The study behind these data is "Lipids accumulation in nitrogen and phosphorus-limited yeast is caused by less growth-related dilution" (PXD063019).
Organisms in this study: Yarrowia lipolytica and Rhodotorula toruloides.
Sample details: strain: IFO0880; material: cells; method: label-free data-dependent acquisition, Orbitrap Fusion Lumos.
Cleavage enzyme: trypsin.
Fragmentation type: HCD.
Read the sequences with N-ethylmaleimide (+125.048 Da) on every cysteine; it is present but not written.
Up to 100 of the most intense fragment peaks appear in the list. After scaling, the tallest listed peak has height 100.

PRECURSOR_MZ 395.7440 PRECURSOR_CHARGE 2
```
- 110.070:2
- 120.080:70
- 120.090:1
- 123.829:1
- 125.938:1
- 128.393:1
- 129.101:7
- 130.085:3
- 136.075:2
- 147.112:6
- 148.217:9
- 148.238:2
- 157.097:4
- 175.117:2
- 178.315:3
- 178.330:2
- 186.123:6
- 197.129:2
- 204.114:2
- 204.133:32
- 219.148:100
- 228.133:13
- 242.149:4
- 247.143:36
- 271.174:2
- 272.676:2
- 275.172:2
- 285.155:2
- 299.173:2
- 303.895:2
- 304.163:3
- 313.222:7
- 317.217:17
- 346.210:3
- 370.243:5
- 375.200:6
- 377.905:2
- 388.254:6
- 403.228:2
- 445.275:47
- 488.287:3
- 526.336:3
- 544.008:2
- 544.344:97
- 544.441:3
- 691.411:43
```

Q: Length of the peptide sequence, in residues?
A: Residues: 8.

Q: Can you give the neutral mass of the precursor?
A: 789.473 Da, found by subtracting 1.00728 from the m/z and multiplying the difference by 2.

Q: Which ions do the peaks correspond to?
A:
147.112 → y1+ +K
204.133 → y2+ +G
317.217 → y3+ +L
388.254 → y4+ +A
445.275 → y5+ +G
544.344 → y6+ +V
272.676 → y6++
691.411 → y7+ +F
247.143 → b2+ +VF
346.210 → b3+ +V
403.228 → b4+ +G
129.101 → y1-H2O+
130.085 → y1-NH3+
186.123 → y2-H2O+
370.243 → y4-H2O+
219.148 → a2+
157.097 → internal-VG
228.133 → internal-VGA
242.149 → internal-GAL
304.163 → internal-FVG
375.200 → internal-FVGA
120.080 → imm F

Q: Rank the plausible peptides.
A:
* VFVGALGK (99%)

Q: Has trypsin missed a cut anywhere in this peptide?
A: No site was missed.